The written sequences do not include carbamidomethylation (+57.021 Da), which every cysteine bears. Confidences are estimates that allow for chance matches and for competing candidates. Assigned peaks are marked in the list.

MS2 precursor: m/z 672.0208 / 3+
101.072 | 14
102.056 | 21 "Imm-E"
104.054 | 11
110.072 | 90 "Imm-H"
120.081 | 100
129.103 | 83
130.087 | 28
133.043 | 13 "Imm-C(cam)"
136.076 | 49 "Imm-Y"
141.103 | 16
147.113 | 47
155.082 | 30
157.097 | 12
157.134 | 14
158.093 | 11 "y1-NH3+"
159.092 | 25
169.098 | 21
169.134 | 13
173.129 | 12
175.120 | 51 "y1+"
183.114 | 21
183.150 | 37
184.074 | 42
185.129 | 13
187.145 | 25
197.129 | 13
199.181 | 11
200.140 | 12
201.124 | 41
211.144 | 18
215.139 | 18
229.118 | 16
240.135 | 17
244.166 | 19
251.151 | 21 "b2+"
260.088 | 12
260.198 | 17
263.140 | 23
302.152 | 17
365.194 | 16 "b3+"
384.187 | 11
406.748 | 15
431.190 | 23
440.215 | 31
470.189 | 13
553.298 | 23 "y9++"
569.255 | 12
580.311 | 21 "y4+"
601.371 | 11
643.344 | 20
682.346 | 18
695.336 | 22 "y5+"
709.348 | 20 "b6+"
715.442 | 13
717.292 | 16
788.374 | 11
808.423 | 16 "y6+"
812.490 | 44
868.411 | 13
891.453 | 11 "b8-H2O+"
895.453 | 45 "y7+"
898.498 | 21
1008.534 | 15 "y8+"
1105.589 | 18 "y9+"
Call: LHNICALSPLSLDELYR
Assignment confidence: firm
Modifications: only the fixed ones
Calculated mass: 2013.0353 Da
Error: +2.6 ppm
Matched intensity: 30%
Protein: ATP-dependent Clp protease (NCU05427, V5IPV9)
Protein positions: 500-516
Taxon: Neurospora crassa
Order not fixed by the main ion series: L1-H2, I4-A6, L7-S8, E14-Y16

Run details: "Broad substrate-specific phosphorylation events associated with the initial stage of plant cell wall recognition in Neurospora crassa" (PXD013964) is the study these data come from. Sample organism: Neurospora crassa. Sample details: strain: FGSC 2489; genotype: wild type; medium: Vogel's salts, pre-grown on 2% sucrose; treatment: D-xylose; dose: 2 mM; time: 2 minute. Digestion of the proteins employed trypsin. Instrument of acquisition: Q Exactive.